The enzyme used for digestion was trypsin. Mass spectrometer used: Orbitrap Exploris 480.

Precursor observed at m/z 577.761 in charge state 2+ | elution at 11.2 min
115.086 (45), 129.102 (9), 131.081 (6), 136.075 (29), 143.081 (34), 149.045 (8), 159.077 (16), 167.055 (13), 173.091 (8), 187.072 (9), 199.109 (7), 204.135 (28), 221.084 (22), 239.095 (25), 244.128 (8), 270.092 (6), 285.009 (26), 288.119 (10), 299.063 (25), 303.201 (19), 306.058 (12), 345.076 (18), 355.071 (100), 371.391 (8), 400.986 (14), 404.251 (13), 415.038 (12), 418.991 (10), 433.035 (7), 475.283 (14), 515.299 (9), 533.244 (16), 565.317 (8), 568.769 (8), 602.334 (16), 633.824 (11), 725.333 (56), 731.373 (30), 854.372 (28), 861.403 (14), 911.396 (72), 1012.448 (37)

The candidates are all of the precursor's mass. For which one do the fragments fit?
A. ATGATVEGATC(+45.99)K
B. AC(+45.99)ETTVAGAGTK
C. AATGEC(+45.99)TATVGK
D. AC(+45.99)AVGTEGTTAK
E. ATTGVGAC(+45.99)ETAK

Candidate C. Matched fragment ions of the b and y series: 2 for A, 0 for B, 10 for C, 0 for D and 1 for E.

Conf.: 99%
Assigned peaks: 204.14 = y2, 303.20 = y3, 404.25 = y4, 475.28 = y5, 725.33 = y7, 854.37 = y8, 911.40 = y9, 1012.45 = y10, 143.08 = b2, 244.13 = b3, 129.10 = y1-H2O, 533.24 = y11-H2O 2+, 115.09 = a2, 131.08 = int TG-CO, 159.08 = int TG, 173.09 = int AT, 187.07 = int GE, 288.12 = int TGE